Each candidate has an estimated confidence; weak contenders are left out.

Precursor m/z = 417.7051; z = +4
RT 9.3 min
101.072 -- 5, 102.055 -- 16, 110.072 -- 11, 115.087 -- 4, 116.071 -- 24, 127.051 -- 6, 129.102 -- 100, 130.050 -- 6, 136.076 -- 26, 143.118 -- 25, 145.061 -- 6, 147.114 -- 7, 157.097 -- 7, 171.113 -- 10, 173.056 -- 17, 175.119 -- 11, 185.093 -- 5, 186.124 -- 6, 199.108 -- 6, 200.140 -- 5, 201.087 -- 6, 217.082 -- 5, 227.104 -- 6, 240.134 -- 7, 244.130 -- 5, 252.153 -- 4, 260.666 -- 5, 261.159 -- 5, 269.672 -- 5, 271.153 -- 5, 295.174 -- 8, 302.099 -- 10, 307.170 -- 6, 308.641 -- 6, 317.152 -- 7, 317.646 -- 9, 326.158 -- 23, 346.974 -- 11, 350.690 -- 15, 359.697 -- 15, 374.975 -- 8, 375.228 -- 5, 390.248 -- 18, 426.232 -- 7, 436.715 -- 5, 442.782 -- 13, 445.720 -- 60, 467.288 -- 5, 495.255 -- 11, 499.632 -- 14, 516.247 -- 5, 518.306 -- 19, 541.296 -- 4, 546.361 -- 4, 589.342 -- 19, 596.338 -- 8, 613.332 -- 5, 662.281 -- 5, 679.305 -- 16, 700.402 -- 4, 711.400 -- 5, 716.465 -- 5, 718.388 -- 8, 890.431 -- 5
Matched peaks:
- 175.119: y1
- 390.248: y3
- 518.306: y4
- 589.342: y5
- 295.174: y5^2
- 718.388: y6
- 359.697: y6^2
- 240.134: y6^3
- 890.431: y8
- 445.720: y8^2
- 495.255: y9^2
- 516.247: b5
- 679.305: b6
- 350.690: y6-18^2
- 436.715: y8-18^2
- 662.281: b6-17
- 302.099: int(GDE)
- 101.072: immonium Q
- 102.055: immonium E
- 136.076: immonium Y
Candidates, best first:
- GQKDSYVGDEAQSKR (0.99)
Theoretical neutral mass: 1666.7911 Da; Cleavages seen: 8 of 14; Neutral mass: 1666.791 Da; Residues whose order the peaks leave open: G1-S5, G8-D9, S13-K14

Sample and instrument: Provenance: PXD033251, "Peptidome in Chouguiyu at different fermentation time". Origin (species): Siniperca chuatsi. The sample: material: fermented fish (Chouguiyu); treatment: spontaneous fermentation; time: 8 days fermentation; extract: peptide extract (0.01 M HCl, ethanol deproteinised). Prep note: protease digestion skipped. Spectra were recorded on Q Exactive HF using HCD fragmentation.